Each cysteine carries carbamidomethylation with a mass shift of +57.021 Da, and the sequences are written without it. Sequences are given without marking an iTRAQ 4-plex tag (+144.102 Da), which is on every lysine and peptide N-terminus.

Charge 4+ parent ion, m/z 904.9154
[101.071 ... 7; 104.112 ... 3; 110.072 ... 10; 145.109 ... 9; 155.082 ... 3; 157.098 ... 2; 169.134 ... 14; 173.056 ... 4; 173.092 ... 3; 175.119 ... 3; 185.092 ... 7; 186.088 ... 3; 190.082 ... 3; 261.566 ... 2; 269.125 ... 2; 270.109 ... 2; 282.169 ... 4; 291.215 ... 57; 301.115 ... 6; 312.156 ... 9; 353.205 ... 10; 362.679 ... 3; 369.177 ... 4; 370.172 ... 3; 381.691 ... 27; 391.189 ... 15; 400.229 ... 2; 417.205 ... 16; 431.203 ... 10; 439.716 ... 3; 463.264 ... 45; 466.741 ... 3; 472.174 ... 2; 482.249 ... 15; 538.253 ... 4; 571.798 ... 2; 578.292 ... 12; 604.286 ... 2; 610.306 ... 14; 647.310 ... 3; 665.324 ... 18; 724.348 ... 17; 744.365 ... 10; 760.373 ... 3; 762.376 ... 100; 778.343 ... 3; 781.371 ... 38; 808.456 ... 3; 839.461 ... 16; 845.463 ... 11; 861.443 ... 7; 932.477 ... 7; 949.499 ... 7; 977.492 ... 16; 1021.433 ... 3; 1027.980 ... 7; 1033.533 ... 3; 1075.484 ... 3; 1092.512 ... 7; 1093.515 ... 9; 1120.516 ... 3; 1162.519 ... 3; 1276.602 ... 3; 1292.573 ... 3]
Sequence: HAEQNGPVDGQGDNPGSQAAEHGADTAVPSDGDK
Assignment confidence: 99%
Elemental formula: C141[13C]6H226N46[15N]2O59
Calculated mass: 3615.6302 Da
Error: +0.6 ppm
Share of listed intensity explained: 84%
Bonds covered: 18 of 33
From protein: Heat shock 70 kDa protein 4 (Hspa4, Q61316)
Labelled peaks:
101.071	immonium Q
110.072	immonium H
145.109	tag ion
155.082	int GP
157.098	int PS-CO
173.056	int DG
173.092	int TA
185.092	int PS
186.088	int GQ
269.125	int NGP
282.169	b1
291.215	y1
301.115	int DGQ
312.156	int PVD
353.205	b2
362.679	b5²⁺
369.177	int GPVD
370.172	int PGSQ
381.691	y6²⁺
391.189	b6²⁺
431.203	b7-NH3²⁺
439.716	b7²⁺
463.264	y3
466.741	y8²⁺
482.249	b3
538.253	b9-NH3²⁺
578.292	y4
610.306	b4
647.310	y5-H2O
665.324	y5
724.348	b5
744.365	y6-H2O
762.376	y6
781.371	b6
861.443	y7
932.477	y8
949.499	a8
977.492	b8
1033.533	y9
1075.484	b9-NH3
1092.512	b9
1093.515	b9 isotope
1162.519	b22-NH3²⁺
1276.602	y12
1292.573	b25²⁺

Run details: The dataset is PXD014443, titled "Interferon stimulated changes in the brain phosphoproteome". Organism of origin: Mus musculus. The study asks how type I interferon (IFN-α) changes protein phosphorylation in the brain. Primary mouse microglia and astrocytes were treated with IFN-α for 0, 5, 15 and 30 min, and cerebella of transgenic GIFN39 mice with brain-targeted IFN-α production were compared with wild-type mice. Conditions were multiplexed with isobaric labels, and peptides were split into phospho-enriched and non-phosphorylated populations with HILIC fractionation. Sample details: material: primary astrocytes; extract: singly phosphorylated peptides; fraction: 2. Protease for the digest: trypsin. Acquisition instrument: Q Exactive.